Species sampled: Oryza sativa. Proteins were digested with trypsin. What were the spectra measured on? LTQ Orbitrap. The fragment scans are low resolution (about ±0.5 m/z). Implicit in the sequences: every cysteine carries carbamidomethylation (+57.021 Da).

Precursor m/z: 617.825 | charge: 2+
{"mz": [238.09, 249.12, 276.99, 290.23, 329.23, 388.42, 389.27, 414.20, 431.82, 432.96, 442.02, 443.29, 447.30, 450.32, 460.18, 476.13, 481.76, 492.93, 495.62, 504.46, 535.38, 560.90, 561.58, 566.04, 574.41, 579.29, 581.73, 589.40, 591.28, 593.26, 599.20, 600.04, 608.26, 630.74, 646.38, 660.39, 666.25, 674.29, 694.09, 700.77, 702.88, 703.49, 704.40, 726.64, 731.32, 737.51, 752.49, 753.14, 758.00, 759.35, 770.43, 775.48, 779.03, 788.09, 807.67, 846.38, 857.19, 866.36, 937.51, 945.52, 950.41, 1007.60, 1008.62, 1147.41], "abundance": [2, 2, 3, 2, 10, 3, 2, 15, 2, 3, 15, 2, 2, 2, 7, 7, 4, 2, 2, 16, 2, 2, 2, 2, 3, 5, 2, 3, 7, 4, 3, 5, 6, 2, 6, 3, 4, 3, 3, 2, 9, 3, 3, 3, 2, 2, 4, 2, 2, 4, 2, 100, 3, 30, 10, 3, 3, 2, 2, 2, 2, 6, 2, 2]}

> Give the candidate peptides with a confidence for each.
- LADFGAAISGANK - high

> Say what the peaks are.
447.30 (b4), 504.46 (b5), 589.40 (y6), 646.38 (b7), 660.39 (y7), 759.35 (b8), 788.09 (y9), 846.38 (b9)

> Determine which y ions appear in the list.
y6, y7 and y9.

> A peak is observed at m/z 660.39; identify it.
m/z 660.39 corresponds to y7, i.e. the last 7 residues (AISGANK), charge 1+.

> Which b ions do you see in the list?
b4, b5, b7, b8 and b9.